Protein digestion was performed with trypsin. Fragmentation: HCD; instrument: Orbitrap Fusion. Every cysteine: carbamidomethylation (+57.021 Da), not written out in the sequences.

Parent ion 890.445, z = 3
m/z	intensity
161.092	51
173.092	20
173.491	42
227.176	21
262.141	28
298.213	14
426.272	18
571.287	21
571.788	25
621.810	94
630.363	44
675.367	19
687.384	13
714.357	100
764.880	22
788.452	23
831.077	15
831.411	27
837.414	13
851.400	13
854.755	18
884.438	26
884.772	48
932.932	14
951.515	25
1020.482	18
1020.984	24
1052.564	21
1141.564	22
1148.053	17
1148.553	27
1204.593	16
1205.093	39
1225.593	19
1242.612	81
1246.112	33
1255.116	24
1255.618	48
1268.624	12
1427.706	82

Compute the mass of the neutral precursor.
Neutral mass: 2668.313 Da; formula: (m/z − 1.00728) × 3.

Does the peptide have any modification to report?
Negative.

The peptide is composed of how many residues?
Residues: 25.

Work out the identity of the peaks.
161.09,y2
262.14,y3
675.37,y7
788.45,y8
951.52,y9
1052.56,y10
1427.71,y13
714.36,y13++
764.88,y14++
1020.48,y19++
227.18,b2
298.21,b3
426.27,b4
630.36,b6
687.38,b7
1141.56,b11
1242.61,b12
1148.05,b21++
1204.59,b22++
1255.12,b23++
1225.59,b12-NH3
1246.11,b23-H2O++
884.44,parent-H2O+++
884.77,parent-NH3+++
173.09,internal-TA
1020.98,y19++ M+1
1148.55,b21++ M+1
1205.09,b22++ M+1
1255.62,b23++ M+1

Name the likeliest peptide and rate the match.
ILAQGFGPDNQTPDYTYLKGDITAA (firm, 99%)